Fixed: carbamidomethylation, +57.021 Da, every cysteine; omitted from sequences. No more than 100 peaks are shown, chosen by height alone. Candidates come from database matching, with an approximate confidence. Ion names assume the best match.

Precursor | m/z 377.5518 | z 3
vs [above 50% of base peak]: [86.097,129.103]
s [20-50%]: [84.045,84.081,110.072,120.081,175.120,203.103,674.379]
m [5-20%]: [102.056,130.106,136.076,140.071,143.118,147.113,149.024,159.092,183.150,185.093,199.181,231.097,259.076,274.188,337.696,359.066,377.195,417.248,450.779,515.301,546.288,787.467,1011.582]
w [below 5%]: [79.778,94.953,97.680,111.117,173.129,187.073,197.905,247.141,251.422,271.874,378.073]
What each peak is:
y1+ +R	175.120
y3+ +LE	417.248
y4+ +E	546.288
y5+ +K	674.379
y5++	337.696
y6+ +L	787.467
y7++ +L	450.779
y8++ +E	515.301
b2+ +TE	231.097
y8-H2O+	1011.582
a2+	203.103
immonium E-H2O	84.045
immonium K-NH3	84.081
immonium L/I	86.097
immonium E	102.056
Suggested sequence: TELLKELER (0.99)
Molecular formula: C49H87N13O17
Calculated mass: 1129.6343 Da
Precursor mass error: -0.6 ppm
Share of listed intensity explained: 55%
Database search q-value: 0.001
Measured neutral mass: 1129.634 Da

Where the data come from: The sample analysed here came from Enterobacter cloacae. Sample conditions: strain: ATCC 23355; material: cell lysate; extract: streptavidin enrichment of click-labelled proteins. Digest: trypsin. The experiment used Q Exactive Plus as its mass spectrometer. Where isotope peaks gave a fragment's charge, it was converted to its singly charged m/z.